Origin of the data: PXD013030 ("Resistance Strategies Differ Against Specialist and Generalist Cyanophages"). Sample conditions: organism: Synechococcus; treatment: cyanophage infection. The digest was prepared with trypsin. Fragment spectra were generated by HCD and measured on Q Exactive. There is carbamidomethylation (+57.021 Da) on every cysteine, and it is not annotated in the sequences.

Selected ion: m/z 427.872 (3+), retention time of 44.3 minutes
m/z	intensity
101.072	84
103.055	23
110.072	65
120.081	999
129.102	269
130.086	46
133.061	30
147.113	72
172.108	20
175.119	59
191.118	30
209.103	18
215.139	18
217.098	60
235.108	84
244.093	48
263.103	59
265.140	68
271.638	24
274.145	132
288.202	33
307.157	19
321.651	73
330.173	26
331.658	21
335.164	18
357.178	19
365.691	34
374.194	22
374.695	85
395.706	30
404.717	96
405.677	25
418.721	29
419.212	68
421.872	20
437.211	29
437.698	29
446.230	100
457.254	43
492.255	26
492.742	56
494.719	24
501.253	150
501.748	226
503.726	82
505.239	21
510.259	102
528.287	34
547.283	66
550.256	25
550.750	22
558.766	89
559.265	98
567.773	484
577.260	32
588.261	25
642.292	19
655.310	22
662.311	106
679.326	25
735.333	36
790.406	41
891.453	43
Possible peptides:
* FDQTKDERDK [fairly confident, 90%]
Formula: C53H84N16O21; Calculated monoisotopic mass: 1280.5997 Da; Share of listed intensity explained: 71%; Cleavages seen: 7 of 9; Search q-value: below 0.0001; Measured neutral mass: 1280.594 Da; Residues the ladder does not order: E7-D9
Interpreted peaks: 120.081 (imm. F), 567.773 (y(9)^2), 129.102 (y(1)-18), 501.748 (y(8)-17^2), 501.253 (y(8)-18^2), 274.145 (y(4)^2), 662.311 (y(5)), 510.259 (y(8)^2), 446.230 (y(7)^2), 559.265 (y(9)-17^2), 558.766 (y(9)-18^2), 235.108 (a(2)), 101.072 (imm. Q), 147.113 (y(1)), 265.140 (y(4)-18^2), 547.283 (y(4)), 263.103 (b(2)), 244.093 (int. DQ), 130.086 (y(1)-17), 891.453 (y(7)), 790.406 (y(6)), 735.333 (b(6)), 395.706 (y(6)^2), 331.658 (y(5)^2), 421.872 (prec-18^3)